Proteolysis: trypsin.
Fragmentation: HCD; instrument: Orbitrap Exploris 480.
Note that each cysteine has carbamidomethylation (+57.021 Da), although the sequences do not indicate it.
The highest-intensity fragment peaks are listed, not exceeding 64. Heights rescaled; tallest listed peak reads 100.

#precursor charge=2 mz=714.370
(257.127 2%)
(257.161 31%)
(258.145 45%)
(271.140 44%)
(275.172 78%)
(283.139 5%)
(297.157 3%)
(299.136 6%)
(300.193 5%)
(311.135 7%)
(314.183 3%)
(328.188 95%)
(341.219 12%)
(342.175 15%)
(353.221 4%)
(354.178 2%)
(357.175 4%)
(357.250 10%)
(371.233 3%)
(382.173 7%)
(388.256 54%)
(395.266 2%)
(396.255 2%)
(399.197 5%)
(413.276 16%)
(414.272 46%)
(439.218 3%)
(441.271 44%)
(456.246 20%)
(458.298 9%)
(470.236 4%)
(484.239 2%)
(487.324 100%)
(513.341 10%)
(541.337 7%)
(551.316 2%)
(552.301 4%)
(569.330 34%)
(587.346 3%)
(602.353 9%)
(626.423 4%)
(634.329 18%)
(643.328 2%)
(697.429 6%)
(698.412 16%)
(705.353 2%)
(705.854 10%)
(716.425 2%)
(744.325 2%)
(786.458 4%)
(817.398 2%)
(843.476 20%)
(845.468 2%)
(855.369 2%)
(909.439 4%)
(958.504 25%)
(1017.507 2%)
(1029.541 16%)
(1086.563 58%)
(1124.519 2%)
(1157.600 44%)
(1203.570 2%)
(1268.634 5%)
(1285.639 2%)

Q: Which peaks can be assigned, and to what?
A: 1086.563 -> y11+; 414.272 -> y4+; 271.140 -> b3+; 1157.600 -> y12+; 958.504 -> y9+; 843.476 -> y8+; 634.329 -> y13-H2O++; 1029.541 -> y10+; 342.175 -> b4+; 513.341 -> y5+; 705.854 -> precursor-NH3++; 357.250 -> y3+; 382.173 -> b5-NH3+; 399.197 -> b5+; 1268.634 -> y13-NH3+; 470.236 -> b6+; 626.423 -> y6+; 786.458 -> y7+; 314.183 -> a4+; 643.328 -> y13++

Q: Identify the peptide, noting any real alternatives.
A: AAQAGADGCLVGPLK
Conf.: near certain
Other possibilities: none in contention

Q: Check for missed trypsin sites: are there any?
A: There are none.

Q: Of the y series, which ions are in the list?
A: y3, y4, y5, y6, y7, y8, y9, y10, y11, y12 and y13.

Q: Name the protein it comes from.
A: Response regulator/GGDEF domain protein (MXAN_5340, Q1D1I3), residues 90 to 104.

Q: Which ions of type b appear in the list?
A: b3, b4, b5 and b6.